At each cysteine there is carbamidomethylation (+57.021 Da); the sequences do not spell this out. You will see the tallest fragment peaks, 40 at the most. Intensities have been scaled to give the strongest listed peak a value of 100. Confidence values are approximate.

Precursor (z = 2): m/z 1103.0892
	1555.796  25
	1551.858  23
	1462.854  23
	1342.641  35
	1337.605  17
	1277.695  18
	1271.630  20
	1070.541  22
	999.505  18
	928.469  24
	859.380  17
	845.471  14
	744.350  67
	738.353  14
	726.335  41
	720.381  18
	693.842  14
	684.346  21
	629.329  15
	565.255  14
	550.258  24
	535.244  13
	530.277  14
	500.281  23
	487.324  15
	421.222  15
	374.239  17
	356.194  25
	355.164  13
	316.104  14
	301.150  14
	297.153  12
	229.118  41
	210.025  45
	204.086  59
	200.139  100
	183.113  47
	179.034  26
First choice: TDQGDKVALAAVDTAVYILNK
Confidence: 90%
Precursor mass error: -2.3 ppm
Bond coverage: 7 of 20
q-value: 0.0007
Order taken from the database: T1-V7, A8-L9, V12-V16, L19-K21
Annotated peaks:
ion	m/z
internal GDK	301.150
y3	374.239
y4	487.324
b14-H2O++	684.346
b7-H2O	726.335
b7	744.350
b9	928.469
b10	999.505
b11	1070.541
y12	1277.695
b16	1555.796

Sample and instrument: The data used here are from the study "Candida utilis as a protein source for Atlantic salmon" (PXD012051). Organism: Salmo salar. The digest was prepared with trypsin. Data acquired on Q Exactive.